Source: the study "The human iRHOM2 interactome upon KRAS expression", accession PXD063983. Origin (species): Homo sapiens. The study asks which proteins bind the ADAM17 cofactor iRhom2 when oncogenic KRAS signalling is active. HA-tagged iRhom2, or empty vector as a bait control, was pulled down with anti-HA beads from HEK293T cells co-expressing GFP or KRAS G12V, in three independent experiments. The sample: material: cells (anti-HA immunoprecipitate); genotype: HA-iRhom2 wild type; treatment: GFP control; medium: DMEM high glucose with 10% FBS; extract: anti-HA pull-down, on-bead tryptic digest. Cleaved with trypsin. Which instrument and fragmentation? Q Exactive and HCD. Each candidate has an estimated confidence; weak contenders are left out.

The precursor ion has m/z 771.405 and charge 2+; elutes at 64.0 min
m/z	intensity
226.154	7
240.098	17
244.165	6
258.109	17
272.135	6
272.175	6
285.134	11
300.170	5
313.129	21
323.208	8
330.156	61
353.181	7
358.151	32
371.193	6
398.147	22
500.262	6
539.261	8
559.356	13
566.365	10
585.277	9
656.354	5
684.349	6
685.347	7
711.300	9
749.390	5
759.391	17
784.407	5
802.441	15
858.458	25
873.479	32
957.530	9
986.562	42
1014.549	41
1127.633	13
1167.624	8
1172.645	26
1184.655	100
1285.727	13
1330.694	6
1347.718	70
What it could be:
#1 [+57.0215]-HYGLGVVGNWLNR - low
#2 H[+57.0215]YGLGVVGNWLNR - very low
Peak identities for the first candidate:
272.135	y2-NH3
272.175	int WL-CO
300.170	int WL
330.156	a2
358.151	b2
585.277	b5
656.354	a6
684.349	b6
685.347	y5-NH3
759.391	y6
858.458	y7
957.530	y8
1014.549	y9
1127.633	y10
1167.624	y11-NH3
1184.655	y11
1330.694	y12-NH3
1347.718	y12